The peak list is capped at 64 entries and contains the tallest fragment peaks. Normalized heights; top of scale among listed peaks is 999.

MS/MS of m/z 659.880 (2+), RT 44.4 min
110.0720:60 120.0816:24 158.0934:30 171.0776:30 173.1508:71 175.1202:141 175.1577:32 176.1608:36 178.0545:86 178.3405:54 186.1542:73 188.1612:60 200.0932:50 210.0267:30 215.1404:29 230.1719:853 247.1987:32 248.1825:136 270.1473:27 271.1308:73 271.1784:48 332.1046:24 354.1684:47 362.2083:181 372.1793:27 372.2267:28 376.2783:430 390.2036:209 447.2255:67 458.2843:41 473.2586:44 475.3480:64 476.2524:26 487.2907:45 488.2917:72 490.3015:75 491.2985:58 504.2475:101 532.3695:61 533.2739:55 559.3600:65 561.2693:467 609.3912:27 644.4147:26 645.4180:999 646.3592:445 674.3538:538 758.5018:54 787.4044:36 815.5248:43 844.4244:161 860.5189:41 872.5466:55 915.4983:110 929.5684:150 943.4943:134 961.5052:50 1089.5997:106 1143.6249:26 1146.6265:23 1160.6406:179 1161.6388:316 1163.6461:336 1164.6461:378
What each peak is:
| m/z | ion |
|---|---|
| 376.2783 | y1 +K(tmt) |
| 475.3480 | y2 +V |
| 532.3695 | y3 +G |
| 645.4180 | y4 +P(ox) |
| 758.5018 | y5 +L |
| 815.5248 | y6 +G |
| 872.5466 | y7 +G |
| 929.5684 | y8 +G |
| 390.2036 | b1 +(tmt)-C(cam) |
| 447.2255 | b2 +G |
| 504.2475 | b3 +G |
| 561.2693 | b4 +G |
| 674.3538 | b5 +L |
| 787.4044 | b6 +P(ox) |
| 844.4244 | b7 +G |
| 943.4943 | b8 +V |
| 362.2083 | a1 |
| 476.2524 | a3 |
| 533.2739 | a4 |
| 646.3592 | a5 |
| 915.4983 | a8 |
| 171.0776 | internal P(ox)G |
| 270.1473 | internal P(ox)GV |
| 230.1719 | whole tag |
First choice: (tmt)-C(cam)GGGLP(ox)GVK(tmt)
Confidence: 0.90
Alternatives: nothing close
Mods: a TMT 6/10/11-plex tag on the N-terminus, carbamidomethylation on C1, oxidation on P6 and a TMT 6/10/11-plex tag on K9 | Molecular formula: C51[13C]8H101N13[15N]2O16S | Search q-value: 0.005 | Order not shown by the fragments: none

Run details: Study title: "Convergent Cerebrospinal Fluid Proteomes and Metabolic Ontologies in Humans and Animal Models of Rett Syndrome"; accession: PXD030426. The study covers Homo sapiens and Rattus norvegicus. The enzyme used for digestion was trypsin. Measured on Orbitrap Fusion Lumos (HCD).